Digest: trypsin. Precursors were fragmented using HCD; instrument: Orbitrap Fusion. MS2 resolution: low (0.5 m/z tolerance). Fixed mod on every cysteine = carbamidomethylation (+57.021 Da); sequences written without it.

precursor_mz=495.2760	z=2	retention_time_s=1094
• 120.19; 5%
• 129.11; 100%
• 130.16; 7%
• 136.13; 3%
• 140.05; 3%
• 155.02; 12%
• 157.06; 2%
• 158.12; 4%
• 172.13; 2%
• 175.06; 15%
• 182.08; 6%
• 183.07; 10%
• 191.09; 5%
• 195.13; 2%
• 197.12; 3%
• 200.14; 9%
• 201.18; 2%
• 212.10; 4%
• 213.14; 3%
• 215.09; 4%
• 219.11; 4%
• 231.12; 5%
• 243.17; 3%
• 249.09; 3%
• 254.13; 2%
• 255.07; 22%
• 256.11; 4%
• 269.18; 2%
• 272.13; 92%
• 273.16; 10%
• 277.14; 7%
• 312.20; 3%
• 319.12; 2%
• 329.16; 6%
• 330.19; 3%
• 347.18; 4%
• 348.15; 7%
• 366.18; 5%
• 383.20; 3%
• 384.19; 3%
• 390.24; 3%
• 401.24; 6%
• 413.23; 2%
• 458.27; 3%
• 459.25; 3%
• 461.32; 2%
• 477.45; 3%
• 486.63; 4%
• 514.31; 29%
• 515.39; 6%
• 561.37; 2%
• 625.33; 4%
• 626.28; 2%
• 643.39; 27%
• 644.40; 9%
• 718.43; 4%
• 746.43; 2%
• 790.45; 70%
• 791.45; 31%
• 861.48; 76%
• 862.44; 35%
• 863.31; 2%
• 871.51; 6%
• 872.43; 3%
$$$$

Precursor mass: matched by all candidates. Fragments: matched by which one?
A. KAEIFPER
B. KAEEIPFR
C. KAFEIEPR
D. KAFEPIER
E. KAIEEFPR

C
Matched b and y fragment ions: 6 for A, 6 for B, 10 for C, 7 for D and 6 for E.

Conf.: 99%
Interpreted peaks:
120.19 → imm(F)
158.12 → y1-NH3
172.13 → a2
175.06 → y1
182.08 → b2-H2O
183.07 → b2-NH3
200.14 → b2
254.13 → y2-H2O
255.07 → y2-NH3
272.13 → y2
319.12 → a3
329.16 → b3-H2O
347.18 → b3
383.20 → y3-H2O
401.24 → y3
458.27 → b4-H2O
459.25 → b4-NH3
514.31 → y4
515.39 → y4 iso1
561.37 → a5
625.33 → y5-H2O
643.39 → y5
644.40 → y5 iso1
718.43 → b6
790.45 → y6
791.45 → y6 iso1
861.48 → y7
862.44 → y7 iso1